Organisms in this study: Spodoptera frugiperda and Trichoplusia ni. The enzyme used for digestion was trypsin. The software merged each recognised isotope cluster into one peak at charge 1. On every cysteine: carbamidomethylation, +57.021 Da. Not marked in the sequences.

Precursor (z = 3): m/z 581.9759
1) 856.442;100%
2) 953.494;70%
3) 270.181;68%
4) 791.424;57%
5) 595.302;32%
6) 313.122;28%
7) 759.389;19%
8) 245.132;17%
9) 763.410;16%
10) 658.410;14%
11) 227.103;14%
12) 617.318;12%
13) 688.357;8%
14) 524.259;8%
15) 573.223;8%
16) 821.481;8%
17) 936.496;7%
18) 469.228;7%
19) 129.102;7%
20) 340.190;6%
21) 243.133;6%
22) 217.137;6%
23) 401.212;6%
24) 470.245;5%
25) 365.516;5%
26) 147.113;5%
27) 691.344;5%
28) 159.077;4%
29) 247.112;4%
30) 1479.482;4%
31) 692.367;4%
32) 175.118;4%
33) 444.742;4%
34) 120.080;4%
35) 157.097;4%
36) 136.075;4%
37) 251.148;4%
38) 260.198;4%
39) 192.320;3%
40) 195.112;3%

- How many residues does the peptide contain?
  17 residues.

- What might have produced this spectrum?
  AAMLHAPVPPAAFSAHR
ID confidence: secure, 99%

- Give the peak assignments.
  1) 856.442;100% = y8
2) 953.494;70% = y9
3) 270.181;68% = ?
4) 791.424;57% = b8
5) 595.302;32% = b6
6) 313.122;28% = ?
7) 759.389;19% = y7
8) 245.132;17% = internal ML
9) 763.410;16% = ?
10) 658.410;14% = ?
11) 227.103;14% = ?
12) 617.318;12% = y5
13) 688.357;8% = y6
14) 524.259;8% = b5
15) 573.223;8% = ?
16) 821.481;8% = ?
17) 936.496;7% = ?
18) 469.228;7% = ?
19) 129.102;7% = ?
20) 340.190;6% = ?
21) 243.133;6% = ?
22) 217.137;6% = internal ML-CO
23) 401.212;6% = ?
24) 470.245;5% = y4
25) 365.516;5% = ?
26) 147.113;5% = ?
27) 691.344;5% = ?
28) 159.077;4% = internal SA
29) 247.112;4% = ?
30) 1479.482;4% = ?
31) 692.367;4% = b7
32) 175.118;4% = y1
33) 444.742;4% = b9++
34) 120.080;4% = imm. F
35) 157.097;4% = ?
36) 136.075;4% = ?
37) 251.148;4% = internal LH
38) 260.198;4% = ?
39) 192.320;3% = ?
40) 195.112;3% = internal PP

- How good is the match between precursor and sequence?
  That is an error of +1.1 ppm, since the calculated m/z is 581.9752.

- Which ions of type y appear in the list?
  y1, y4, y5, y6, y7, y8 and y9.

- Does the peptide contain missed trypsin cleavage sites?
  Count: 0.